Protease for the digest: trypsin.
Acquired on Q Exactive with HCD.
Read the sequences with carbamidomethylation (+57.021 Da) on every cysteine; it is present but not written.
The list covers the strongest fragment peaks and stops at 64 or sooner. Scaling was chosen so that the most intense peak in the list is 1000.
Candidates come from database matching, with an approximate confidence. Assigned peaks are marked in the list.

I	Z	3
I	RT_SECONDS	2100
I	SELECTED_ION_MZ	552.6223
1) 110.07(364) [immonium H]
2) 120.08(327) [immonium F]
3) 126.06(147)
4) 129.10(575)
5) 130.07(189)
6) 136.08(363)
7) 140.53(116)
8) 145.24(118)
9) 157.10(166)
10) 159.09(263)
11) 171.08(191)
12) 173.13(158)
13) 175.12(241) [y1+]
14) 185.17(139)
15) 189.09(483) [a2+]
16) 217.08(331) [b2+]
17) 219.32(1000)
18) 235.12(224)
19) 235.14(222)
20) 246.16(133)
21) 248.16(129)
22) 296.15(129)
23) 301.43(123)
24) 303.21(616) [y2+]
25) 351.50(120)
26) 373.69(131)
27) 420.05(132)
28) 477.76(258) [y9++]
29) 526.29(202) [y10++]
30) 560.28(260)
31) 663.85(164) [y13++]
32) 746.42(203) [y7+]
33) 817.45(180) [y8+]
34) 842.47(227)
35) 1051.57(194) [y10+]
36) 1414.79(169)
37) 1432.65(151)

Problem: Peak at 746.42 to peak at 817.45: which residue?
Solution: For a gap of 71.03, the match is alanine (A), with residue mass 71.04.

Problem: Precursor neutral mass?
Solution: Mass (neutral) 1654.845 Da, computed as (m/z − 1.00728) × 3.

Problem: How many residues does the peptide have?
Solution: 16 residues in total.

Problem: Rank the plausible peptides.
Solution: SELGFAPHAAGLSDKR - 0.99

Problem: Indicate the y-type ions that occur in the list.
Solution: y1, y2, y7, y8, y9, y10 and y13.

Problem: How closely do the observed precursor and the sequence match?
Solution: Calc. m/z 552.6215, error +1.4 ppm.